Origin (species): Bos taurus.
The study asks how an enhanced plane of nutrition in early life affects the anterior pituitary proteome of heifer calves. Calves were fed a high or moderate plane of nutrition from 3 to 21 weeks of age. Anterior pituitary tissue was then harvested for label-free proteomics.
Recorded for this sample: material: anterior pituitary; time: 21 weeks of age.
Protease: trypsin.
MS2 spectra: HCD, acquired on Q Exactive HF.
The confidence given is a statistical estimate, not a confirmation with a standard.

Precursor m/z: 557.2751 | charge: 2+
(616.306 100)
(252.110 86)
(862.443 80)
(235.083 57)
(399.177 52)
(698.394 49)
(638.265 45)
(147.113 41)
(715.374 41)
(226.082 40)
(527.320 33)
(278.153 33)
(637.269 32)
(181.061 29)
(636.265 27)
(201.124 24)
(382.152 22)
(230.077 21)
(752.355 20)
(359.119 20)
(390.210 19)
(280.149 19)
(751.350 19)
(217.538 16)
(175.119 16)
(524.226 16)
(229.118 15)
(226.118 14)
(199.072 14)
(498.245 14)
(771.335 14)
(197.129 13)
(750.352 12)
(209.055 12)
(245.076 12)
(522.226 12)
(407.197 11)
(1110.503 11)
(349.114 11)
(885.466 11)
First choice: NHFVPEAGSR, probability 99%
Formula: C48H72N16O15; Error: -0.6 ppm; Matched intensity: 44%; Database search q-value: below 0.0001; Organism: Bos taurus; Measured neutral mass: 1112.536 Da
Assignments: y1 = 175.119, y4 = 390.210, y6 = 616.306, y7 = 715.374, y8 = 862.443, b2 = 252.110, b3 = 399.177, b4 = 498.245, b2-NH3 = 235.083, b3-NH3 = 382.152, internal VP = 197.129